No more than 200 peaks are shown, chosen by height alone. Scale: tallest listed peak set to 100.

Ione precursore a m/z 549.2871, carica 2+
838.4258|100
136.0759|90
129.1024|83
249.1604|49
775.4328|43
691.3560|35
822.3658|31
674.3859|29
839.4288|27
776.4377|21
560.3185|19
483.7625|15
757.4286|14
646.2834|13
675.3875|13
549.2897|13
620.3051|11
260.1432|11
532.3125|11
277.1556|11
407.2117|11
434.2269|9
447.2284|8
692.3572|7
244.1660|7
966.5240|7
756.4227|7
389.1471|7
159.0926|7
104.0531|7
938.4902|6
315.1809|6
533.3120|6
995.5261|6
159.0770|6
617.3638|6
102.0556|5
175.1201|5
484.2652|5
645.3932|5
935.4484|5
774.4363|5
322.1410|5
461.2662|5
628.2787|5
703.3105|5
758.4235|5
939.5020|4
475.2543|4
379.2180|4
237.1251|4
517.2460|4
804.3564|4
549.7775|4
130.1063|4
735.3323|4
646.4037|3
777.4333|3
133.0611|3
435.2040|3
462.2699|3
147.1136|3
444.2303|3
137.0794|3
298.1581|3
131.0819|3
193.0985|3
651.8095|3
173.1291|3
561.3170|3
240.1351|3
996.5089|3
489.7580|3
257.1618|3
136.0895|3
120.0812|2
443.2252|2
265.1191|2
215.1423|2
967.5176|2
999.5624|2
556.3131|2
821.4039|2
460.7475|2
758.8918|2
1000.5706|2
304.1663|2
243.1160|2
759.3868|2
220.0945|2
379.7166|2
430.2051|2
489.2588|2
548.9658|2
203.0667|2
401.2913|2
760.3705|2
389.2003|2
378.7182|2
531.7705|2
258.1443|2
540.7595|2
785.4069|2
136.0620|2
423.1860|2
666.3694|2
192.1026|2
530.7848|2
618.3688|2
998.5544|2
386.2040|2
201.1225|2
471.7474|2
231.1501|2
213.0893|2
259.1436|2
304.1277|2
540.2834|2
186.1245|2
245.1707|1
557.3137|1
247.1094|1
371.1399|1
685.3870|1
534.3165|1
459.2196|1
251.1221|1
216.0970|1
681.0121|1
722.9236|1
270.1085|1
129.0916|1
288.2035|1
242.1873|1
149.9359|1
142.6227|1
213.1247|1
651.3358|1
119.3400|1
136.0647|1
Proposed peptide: MKFMLNTGR
How sure: 99%
Other contenders: n/a
PTMs: none; Molecular formula: C47H80N14O12S2; Precursor mass error: +6.8 ppm; Bonds covered: 6 of 8; Organism: Methanococcus maripaludis; Measured neutral mass: 1096.560 Da; Order not fixed by the main ion series: N6-G8
What each peak is: 104.0531: immonium M, 120.0812: immonium F, 175.1201: y1, 243.1160: b2-NH3, 260.1432: b2, 315.1809: y3-H2O, 379.2180: a3, 386.2040: int LNTG, 389.2003: b3-H2O, 407.2117: b3, 430.2051: y4-NH3, 447.2284: y4, 475.2543: y8-NH3(2+), 483.7625: y8(2+), 484.2652: y8(2+) iso1, 540.2834: parent-H2O(2+), 560.3185: y5, 561.3170: y5 iso1, 651.3358: b5, 691.3560: y6, 692.3572: y6 iso1, 821.4039: y7-NH3, 838.4258: y7, 839.4288: y7 iso1, 966.5240: y8
Likely also present: LSLKAGDAIEIAGKEK (3+), giving 147.1136: y1, 201.1225: b2, 532.3125: y5, 645.3932: y6, 685.3870: b7, 756.4227: b8, 774.4363: y7, 998.5544: b10

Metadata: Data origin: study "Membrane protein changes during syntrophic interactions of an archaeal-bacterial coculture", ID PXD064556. The study covers Nitratidesulfovibrio vulgaris str. Hildenborough and Methanococcus maripaludis S2. Sample details: treatment: monoculture; material: whole cells; medium: CCMA medium, anaerobic, 37 °C; time: stationary phase. Protein cleavage by trypsin. For these measurements the instrument was Orbitrap Exploris 480 and fragmentation was done by HCD.